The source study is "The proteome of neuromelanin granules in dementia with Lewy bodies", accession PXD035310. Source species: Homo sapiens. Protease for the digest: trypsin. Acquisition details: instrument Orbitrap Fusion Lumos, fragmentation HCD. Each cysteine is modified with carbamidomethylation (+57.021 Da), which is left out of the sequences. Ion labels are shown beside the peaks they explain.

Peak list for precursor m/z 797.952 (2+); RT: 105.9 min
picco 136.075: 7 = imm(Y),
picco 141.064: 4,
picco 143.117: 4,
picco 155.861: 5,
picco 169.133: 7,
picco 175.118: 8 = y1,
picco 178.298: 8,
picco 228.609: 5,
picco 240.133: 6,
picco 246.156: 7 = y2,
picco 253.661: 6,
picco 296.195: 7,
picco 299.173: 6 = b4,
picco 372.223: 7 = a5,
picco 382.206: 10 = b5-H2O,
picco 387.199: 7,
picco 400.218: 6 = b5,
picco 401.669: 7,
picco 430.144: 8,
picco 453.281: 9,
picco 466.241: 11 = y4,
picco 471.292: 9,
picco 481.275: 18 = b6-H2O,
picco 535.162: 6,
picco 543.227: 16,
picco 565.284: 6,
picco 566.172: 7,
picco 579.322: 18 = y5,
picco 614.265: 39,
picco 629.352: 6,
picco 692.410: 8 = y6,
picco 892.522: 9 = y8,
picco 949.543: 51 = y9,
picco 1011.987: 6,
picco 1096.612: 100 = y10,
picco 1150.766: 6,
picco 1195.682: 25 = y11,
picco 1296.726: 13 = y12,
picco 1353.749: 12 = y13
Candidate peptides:
* AGIGTVFGSLIIGYAR [99%]
Molecular formula: C74H119N19O20
Explained intensity: 63%
Precursor neutral mass: 1593.889 Da
Specificity: one end was not made by the enzyme
Stretches of unproven order: A1-I3, S9-L10, G13-Y14